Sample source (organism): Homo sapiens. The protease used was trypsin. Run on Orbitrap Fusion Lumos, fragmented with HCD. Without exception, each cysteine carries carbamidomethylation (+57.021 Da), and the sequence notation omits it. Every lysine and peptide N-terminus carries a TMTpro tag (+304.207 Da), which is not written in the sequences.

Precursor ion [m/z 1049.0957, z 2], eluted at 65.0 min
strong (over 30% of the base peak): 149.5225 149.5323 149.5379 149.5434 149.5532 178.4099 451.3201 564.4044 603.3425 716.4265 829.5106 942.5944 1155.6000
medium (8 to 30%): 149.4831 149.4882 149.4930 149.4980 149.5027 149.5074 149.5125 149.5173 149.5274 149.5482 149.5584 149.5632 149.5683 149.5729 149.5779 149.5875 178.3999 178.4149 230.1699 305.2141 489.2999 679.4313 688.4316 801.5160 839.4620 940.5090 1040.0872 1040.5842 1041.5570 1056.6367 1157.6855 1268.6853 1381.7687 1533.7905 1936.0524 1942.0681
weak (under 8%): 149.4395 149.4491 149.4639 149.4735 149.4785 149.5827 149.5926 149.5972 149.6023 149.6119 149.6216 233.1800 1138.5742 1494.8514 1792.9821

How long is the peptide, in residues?
The peptide is 13 residues long.

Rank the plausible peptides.
PSNLLLNTTCDLK [highly likely] or PSNLLINTTCDLK [less likely]
Leucine and isoleucine cannot be told apart here.

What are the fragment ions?
829.5106 is b5 | 716.4265 is b4 | 1155.6000 is y7 | 942.5944 is b6 | 564.4044 is y2 | 451.3201 is y1 | 603.3425 is b3 | 1268.6853 is y8 | 1040.5842 is precursor-NH3^2 | 1041.5570 is y6 | 1533.7905 is b11 | 305.2141 is cleaved tag | 940.5090 is y5 | 1381.7687 is y9 | 1056.6367 is b7 | 839.4620 is y4 | 688.4316 is a4 | 1040.0872 is precursor-H2O^2 | 679.4313 is y3 | 489.2999 is b2 | 801.5160 is a5 | 1157.6855 is b8 | 1138.5742 is y7-NH3 | 1494.8514 is y10